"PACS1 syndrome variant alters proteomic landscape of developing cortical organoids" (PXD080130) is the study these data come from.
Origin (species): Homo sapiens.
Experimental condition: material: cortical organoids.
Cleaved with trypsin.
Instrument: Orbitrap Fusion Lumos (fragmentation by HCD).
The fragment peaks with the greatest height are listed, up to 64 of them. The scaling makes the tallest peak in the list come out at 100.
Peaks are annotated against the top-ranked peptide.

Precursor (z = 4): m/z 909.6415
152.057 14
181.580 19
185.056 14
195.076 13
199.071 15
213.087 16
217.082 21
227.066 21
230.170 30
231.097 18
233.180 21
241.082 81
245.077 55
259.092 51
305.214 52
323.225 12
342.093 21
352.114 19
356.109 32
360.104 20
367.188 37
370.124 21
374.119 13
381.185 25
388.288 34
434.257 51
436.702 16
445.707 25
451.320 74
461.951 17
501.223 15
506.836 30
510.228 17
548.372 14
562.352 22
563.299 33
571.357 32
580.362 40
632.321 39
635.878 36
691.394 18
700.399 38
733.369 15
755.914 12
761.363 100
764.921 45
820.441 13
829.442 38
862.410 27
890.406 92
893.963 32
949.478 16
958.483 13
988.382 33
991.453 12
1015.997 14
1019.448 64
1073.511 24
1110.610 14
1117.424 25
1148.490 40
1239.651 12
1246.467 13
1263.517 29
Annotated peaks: 761.363 -> b4-H3PO4 | 890.406 -> b5-H3PO4 | 241.082 -> internal EE-H2O | 451.320 -> y1 | 1019.448 -> b6-H3PO4 | 245.077 -> internal ED | 305.214 -> whole tag | 259.092 -> internal EE | 434.257 -> b1 | 764.921 -> y7++ | 1148.490 -> b7-H3PO4 | 580.362 -> y2 | 632.321 -> b3-H3PO4 | 700.399 -> y6++ | 829.442 -> y8++ | 635.878 -> y5++ | 988.382 -> b5 | 563.299 -> b2 | 571.357 -> y4++ | 893.963 -> y9++ | 356.109 -> internal EED-H2O | 506.836 -> y3++ | 1263.517 -> b8-H3PO4 | 1117.424 -> b6 | 1073.511 -> y12++ | 562.352 -> y2-H2O | 342.093 -> internal DED-H2O | 227.066 -> internal ED-H2O | 217.082 -> internal ED-CO | 360.104 -> internal DED | 231.097 -> internal EE-CO | 691.394 -> y6-H2O++ | 949.478 -> y10-H2O++ | 1015.997 -> y11++ | 374.119 -> internal EED | 958.483 -> y10++ | 1246.467 -> b7 | 820.441 -> y8-H2O++ | 755.914 -> y7-H2O++
Proposed sequence: (tmtpro)-EES(ph)EEEEDEDDEEEEEEEK(tmtpro)EK(tmtpro) (0.99)
Modifications: a TMTpro tag on the N-terminus, phosphorylation on S3, a TMTpro tag on K19 and a TMTpro tag on K21 | Theoretical neutral mass: 3634.5400 Da | Precursor mass error: -0.9 ppm | Explained intensity: 75% | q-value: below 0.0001 | Protein: Protein DEK (DEK, P35659) | Precursor neutral mass: 3634.537 Da | Stretches of unproven order: S3-E5, D8-E9